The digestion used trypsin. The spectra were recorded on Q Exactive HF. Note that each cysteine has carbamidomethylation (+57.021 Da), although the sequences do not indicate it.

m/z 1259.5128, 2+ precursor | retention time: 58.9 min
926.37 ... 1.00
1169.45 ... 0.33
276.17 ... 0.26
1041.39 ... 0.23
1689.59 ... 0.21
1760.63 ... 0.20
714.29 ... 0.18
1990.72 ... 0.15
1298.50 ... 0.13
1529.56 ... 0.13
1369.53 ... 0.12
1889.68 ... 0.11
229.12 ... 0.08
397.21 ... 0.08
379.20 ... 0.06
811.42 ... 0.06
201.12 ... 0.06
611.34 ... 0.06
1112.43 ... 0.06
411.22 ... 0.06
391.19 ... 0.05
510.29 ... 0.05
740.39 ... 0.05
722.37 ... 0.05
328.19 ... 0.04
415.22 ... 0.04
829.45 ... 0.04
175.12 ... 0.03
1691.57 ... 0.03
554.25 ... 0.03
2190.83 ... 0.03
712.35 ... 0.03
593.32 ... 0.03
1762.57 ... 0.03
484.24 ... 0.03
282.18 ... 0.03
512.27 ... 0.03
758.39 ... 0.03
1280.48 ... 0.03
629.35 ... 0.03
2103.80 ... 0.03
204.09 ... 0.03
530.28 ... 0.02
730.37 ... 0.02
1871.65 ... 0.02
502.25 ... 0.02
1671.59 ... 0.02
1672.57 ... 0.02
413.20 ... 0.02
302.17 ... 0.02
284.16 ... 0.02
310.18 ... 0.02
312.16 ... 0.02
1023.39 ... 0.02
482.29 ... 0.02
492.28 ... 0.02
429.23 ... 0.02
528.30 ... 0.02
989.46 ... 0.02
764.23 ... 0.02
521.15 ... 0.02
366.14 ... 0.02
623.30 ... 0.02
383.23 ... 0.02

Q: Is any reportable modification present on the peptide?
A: Modifications to report: none.

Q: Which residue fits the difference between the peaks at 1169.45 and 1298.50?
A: The difference is 129.05, which corresponds to glutamate (E), residue mass 129.04.

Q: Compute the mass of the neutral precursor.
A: Taking the proton mass 1.00728 off the m/z and then multiplying by 2 gives 2517.011 Da.

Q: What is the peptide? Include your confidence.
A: EVVSLTEACCAEGADPDCYDTR
Match confidence: very high

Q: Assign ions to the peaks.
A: 926.37 -> y(7)+, 1169.45 -> y(10)+, 276.17 -> y(2)+, 1041.39 -> y(8)+, 1689.59 -> y(14)+, 1760.63 -> y(15)+, 714.29 -> y(5)+, 1990.72 -> y(17)+, 1298.50 -> y(11)+, 1529.56 -> y(13)+, 1369.53 -> y(12)+, 1889.68 -> y(16)+, 229.12 -> b(2)+, 397.21 -> b(4)-H2O+, 811.42 -> b(8)-H2O+, 201.12 -> a(2)+, 611.34 -> b(6)-H2O+, 1112.43 -> y(9)+, 391.19 -> y(3)+, 510.29 -> b(5)-H2O+, 740.39 -> b(7)-H2O+, 328.19 -> b(3)+, 415.22 -> b(4)+, 175.12 -> y(1)+, 554.25 -> y(4)+, 2190.83 -> y(19)+, 758.39 -> b(7)+, 1280.48 -> y(11)-H2O+, 629.35 -> b(6)+, 2103.80 -> y(18)+, 1871.65 -> y(16)-H2O+, 1671.59 -> y(14)-H2O+, 1672.57 -> y(14)-NH3+, 302.17 -> internal SLT, 284.16 -> internal SLT-H2O, 310.18 -> b(3)-H2O+, 1023.39 -> y(8)-H2O+, 528.30 -> b(5)+, 989.46 -> b(9)+, 521.15 -> internal EACC